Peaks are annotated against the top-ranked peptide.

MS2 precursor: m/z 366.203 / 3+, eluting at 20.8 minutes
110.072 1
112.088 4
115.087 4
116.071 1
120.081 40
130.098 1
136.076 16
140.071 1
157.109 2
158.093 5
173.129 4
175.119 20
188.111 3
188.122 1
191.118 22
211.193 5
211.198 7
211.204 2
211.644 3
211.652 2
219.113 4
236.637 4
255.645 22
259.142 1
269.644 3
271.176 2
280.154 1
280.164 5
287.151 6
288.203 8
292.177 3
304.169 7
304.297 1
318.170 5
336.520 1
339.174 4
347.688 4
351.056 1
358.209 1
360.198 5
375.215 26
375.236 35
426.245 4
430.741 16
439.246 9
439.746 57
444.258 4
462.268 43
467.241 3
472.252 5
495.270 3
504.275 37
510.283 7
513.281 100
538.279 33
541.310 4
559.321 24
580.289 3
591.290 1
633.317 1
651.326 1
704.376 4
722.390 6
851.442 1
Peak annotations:
| m/z | ion |
|---|---|
| 112.088 | imm R-NH3 |
| 120.081 | imm F |
| 136.076 | imm Y |
| 157.109 | y1-H2O |
| 158.093 | y1-NH3 |
| 175.119 | y1 |
| 188.111 | b3++ |
| 188.122 | y3++ |
| 191.118 | a2 |
| 219.113 | b2 |
| 269.644 | b4++ |
| 271.176 | y2-NH3 |
| 280.164 | y5++ |
| 288.203 | y2 |
| 318.170 | b5++ |
| 358.209 | y3-NH3 |
| 360.198 | p-H2O+++ |
| 375.215 | b3 |
| 375.236 | y3 |
| 430.741 | y7-H2O++ |
| 439.746 | y7++ |
| 444.258 | y4-H2O |
| 462.268 | y4 |
| 467.241 | internal FRY |
| 504.275 | y8-H2O++ |
| 510.283 | a4 |
| 513.281 | y8++ |
| 538.279 | b4 |
| 541.310 | y5-H2O |
| 559.321 | y5 |
| 704.376 | y6-H2O |
| 722.390 | y6 |
Sequence: AFRYPSSLR
Assignment confidence: high, 99%
Mods: none
Formula: C50H77N15O13
Monoisotopic mass: 1095.5825 Da
Explained intensity: 83%
Cleavages seen: 8 of 8
Neutral mass: 1095.587 Da
Residues whose order the peaks leave open: none

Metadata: Sampled organism(s): Homo sapiens. Sample details: strain: U2OS; material: cells; method: Q Exactive HF; fraction: F6. The protein sample was treated with trypsin for digestion. Precursor fragmentation: HCD.